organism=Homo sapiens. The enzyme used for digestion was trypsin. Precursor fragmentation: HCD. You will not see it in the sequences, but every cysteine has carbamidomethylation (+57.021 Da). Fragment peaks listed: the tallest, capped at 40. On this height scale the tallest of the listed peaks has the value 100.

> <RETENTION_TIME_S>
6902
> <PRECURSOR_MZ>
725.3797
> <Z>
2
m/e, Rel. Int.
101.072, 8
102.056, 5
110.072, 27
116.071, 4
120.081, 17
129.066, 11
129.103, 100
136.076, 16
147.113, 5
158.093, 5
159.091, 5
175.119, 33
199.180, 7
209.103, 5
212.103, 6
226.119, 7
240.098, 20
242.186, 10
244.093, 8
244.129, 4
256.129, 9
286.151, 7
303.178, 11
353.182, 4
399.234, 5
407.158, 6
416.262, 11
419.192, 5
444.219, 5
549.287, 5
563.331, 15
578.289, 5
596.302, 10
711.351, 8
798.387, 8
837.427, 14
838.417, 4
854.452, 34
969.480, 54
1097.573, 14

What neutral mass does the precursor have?
1448.745 Da, from (m/z − 1.00728) × 2.

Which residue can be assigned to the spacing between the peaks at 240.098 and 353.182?
The match is leucine or isoleucine (L/I): gap 113.084, residue mass 113.084.

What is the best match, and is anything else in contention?
* [Gln->pyro-Glu]-QQLKDQYFLQR (0.99)

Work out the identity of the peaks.
101.072 = Q immonium | 120.081 = F immonium | 136.076 = Y immonium | 158.093 = y1-NH3 | 175.119 = y1 | 212.103 = a2 | 240.098 = b2 | 242.186 = LK internal | 244.093 = DQ internal | 244.129 = KD internal | 286.151 = y2-NH3 | 303.178 = y2 | 353.182 = b3 | 399.234 = y3-NH3 | 407.158 = DQY internal | 416.262 = y3 | 444.219 = b7 2+ | 549.287 = y8 2+ | 563.331 = y4 | 578.289 = b5-H2O | 596.302 = b5 | 837.427 = y6-NH3 | 854.452 = y6 | 969.480 = y7 | 1097.573 = y8